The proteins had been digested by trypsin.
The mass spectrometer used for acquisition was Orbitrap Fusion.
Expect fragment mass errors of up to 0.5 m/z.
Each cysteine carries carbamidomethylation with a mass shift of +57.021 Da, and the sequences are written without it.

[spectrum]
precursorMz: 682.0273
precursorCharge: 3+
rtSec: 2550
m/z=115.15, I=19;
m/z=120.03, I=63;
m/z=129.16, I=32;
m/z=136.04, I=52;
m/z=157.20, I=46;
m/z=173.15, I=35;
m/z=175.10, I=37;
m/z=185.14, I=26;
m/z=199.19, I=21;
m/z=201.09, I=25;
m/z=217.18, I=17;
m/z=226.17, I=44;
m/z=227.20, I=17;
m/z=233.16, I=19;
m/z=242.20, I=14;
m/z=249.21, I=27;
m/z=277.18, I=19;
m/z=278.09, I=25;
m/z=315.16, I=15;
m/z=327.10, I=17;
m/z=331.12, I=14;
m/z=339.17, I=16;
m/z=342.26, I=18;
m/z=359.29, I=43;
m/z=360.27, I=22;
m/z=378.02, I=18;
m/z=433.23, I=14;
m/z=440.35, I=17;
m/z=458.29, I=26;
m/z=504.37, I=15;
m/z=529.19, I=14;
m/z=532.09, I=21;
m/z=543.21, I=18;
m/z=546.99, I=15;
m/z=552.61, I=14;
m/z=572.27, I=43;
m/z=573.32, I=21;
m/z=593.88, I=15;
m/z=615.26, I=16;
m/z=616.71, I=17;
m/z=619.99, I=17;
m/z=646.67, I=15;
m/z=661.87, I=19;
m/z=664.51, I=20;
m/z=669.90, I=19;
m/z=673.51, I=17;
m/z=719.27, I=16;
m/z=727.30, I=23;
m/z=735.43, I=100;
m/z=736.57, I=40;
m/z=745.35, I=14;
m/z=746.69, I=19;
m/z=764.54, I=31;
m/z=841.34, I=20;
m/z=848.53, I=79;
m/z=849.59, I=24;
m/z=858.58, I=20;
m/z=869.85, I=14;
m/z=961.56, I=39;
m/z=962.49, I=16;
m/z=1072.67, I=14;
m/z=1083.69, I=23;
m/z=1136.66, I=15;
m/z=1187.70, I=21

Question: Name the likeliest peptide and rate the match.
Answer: AISENTELPQILYNVPSR - near certain

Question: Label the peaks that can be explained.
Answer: y1 = 175.10, y3 = 359.29, y4 = 458.29, y5 = 572.27, y6 = 735.43, y7 = 848.53, y8 = 961.56, y10^2 = 593.88, b2 = 185.14, b7 = 745.35, b8 = 858.58, b10 = 1083.69, b7-H2O = 727.30, a2 = 157.20, Y immonium = 136.04, y5 M+1 = 573.32, y6 M+1 = 736.57, y7 M+1 = 849.59, y8 M+1 = 962.49

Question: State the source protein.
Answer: 4-hydroxy-tetrahydrodipicolinate synthase (dapA, P57197), residues 121 to 138.

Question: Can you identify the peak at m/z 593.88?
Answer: For m/z 593.88, the assignment is y10^2: the last 10 residues (PQILYNVPSR), charge 2+.